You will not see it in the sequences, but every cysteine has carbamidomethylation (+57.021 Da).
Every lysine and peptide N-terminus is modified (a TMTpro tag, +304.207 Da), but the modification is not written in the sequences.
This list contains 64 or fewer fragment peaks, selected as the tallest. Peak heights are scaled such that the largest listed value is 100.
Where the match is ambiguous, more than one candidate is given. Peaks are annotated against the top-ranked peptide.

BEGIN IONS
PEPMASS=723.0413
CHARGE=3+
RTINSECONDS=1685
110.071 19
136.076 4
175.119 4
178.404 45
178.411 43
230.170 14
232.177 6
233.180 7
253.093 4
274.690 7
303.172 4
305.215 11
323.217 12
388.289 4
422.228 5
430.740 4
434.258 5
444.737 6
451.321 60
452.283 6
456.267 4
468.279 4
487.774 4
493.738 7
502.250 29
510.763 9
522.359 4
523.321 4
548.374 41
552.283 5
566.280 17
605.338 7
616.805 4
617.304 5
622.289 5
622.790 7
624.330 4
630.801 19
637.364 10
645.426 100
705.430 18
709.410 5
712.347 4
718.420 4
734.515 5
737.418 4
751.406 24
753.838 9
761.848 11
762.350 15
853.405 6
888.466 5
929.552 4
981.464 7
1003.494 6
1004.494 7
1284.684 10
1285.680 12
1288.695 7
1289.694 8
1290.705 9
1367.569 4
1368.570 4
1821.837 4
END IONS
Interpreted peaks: 451.32 y1 +K | 548.37 y2 +P | 274.69 y2^2+ | 645.43 y3 +P | 323.22 y3^2+ | 452.28 b1 +F | 523.32 b2 +A | 637.36 b3 +N | 751.41 b4 +N | 888.47 b5 +H | 444.74 b5^2+ | 1003.49 b6 +D | 502.25 b6^2+ | 566.28 b7^2+ +Q | 630.80 b8^2+ +E | 761.85 b10^2+ +FD | 493.74 b6-17^2+ | 622.29 b8-17^2+ | 253.09 internal HD | 110.07 H immonium | 305.22 tag ion | 622.79 b8-17^2+ isotope | 762.35 b10^2+ isotope | 1004.49 b6 isotope
Sequences that fit:
1. FANNHDQEFDPPK - 0.99
Elemental formula: C85[13C]14H145N21[15N]4O29 | Mass error: +1.4 ppm | Cleavages seen: 11 of 12 | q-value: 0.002 | Protein match: DNA (cytosine-5)-methyltransferase 3A (DNMT3A, Q9Y6K1) | Species: Homo sapiens | Order taken from the database: F9-D10

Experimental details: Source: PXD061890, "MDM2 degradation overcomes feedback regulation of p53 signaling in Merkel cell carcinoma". Organism of origin: Homo sapiens. Enzymatic digestion was performed using trypsin. Instrument: Orbitrap Fusion Lumos (fragmentation by HCD).